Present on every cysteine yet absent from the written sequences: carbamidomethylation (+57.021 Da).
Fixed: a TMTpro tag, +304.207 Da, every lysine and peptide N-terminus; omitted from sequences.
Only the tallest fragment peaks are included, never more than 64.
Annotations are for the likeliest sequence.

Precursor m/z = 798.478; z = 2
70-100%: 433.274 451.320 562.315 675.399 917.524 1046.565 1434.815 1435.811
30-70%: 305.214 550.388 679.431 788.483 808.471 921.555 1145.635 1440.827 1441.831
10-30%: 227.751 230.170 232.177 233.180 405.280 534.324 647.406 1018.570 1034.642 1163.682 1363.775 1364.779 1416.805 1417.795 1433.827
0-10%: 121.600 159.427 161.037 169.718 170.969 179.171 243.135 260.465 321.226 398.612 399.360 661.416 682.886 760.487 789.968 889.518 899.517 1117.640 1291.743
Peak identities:
| m/z | ion |
|---|---|
| 451.320 | y1 |
| 550.388 | y2 |
| 679.431 | y3 |
| 808.471 | y4 |
| 921.555 | y5 |
| 1034.642 | y6 |
| 1163.682 | y7 |
| 433.274 | b1 |
| 562.315 | b2 |
| 675.399 | b3 |
| 788.483 | b4 |
| 917.524 | b5 |
| 1046.565 | b6 |
| 1145.635 | b7 |
| 661.416 | y3-H2O |
| 899.517 | b5-H2O |
| 405.280 | a1 |
| 534.324 | a2 |
| 647.406 | a3 |
| 760.487 | a4 |
| 1018.570 | a6 |
| 1117.640 | a7 |
| 789.968 | prec-NH3++ |
| 243.135 | EL internal |
| 305.214 | tag ion |
Leading candidate: QELLEEVK (confident)
Theoretical neutral mass: 1594.9427 Da; Intensity explained: 67%; Bond coverage: 7 of 7; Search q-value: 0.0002; Measured neutral mass: 1594.941 Da; Residues whose order the peaks leave open: none

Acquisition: Biological source: Homo sapiens. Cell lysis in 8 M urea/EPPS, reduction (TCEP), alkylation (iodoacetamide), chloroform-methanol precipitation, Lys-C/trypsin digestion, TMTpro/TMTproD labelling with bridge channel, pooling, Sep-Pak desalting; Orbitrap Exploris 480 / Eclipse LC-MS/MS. Conditions of this sample: material: cells. Digest: trypsin. For these spectra the fragmentation method was HCD.